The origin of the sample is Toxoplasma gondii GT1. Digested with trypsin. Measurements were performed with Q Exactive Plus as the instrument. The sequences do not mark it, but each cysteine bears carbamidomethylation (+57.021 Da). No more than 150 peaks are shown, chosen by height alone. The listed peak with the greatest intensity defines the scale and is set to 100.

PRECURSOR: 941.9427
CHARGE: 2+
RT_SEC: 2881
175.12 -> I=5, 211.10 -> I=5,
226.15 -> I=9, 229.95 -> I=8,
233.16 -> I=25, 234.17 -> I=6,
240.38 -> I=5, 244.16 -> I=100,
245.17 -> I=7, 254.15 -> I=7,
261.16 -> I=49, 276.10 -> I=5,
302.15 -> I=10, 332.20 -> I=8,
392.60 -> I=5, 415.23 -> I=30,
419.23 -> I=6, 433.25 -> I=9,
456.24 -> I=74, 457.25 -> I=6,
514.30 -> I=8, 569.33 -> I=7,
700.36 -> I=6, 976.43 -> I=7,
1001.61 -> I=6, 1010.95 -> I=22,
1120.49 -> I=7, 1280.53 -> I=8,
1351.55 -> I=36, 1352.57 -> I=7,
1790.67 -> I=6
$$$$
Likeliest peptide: LFATVACSDMSMIPDPK (confident, 99%)
Formula: C81H131N19O26S3
Error: +1.8 ppm
Share of listed intensity explained: 79%
Bonds covered: 10 of 16
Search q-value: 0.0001
Protein match: Lengsin (TGGT1_273490, S7WJT1)
Stretches of unproven order: L1-F2, S8-S11, P14-D15, P16-K17
Labelled peaks:
244.16 → y2
456.24 → y4
261.16 → b2
1351.55 → y12
415.23 → b4-H2O
233.16 → a2
226.15 → y2-H2O
433.25 → b4
514.30 → b5-H2O
1280.53 → y11
332.20 → b3
1120.49 → y10
569.33 → y5
245.17 → y2+i
457.25 → y4+i
700.36 → y6
234.17 → a2+i